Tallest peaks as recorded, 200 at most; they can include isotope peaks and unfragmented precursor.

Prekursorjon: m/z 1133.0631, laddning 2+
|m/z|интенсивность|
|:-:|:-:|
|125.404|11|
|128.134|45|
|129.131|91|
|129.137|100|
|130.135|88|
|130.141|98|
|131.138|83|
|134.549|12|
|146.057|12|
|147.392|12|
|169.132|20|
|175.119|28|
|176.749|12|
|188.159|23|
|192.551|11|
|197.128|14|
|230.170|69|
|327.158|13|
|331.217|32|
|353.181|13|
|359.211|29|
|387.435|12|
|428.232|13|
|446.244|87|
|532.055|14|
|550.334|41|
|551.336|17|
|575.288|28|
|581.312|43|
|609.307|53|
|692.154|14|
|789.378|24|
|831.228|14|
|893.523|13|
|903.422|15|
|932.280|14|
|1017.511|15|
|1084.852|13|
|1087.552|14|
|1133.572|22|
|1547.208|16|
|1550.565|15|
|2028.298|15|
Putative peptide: [TMT6plex]-TDEVDNLAQQEQDVLYR, 99%
Chemical formula: C93[13C]4H154N25[15N]O36; Theoretical neutral mass: 2264.1124 Da; Matched intensity: 66%; Bond coverage: 8 of 16; Species: Homo sapiens; Order taken from the database: V4-D5, L7-A8, Q9-D13, V14-Y16
Peak labels:
129.137,reporter ion
130.141,reporter ion
129.131,reporter ion
130.135,reporter ion
446.244,b2
131.138,reporter ion
230.170,tag ion
128.134,reporter ion
550.334,y4
331.217,b1
175.119,y1
575.288,b3
789.378,b5
551.336,y4 M+1
903.422,b6
1087.552,b8
428.232,b2-18

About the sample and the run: This sample is of Homo sapiens origin. Sample details: strain: KKU-100; material: biliary tract cancer cells; extract: whole proteome. Digest: trypsin. The instrument in this experiment was Q Exactive.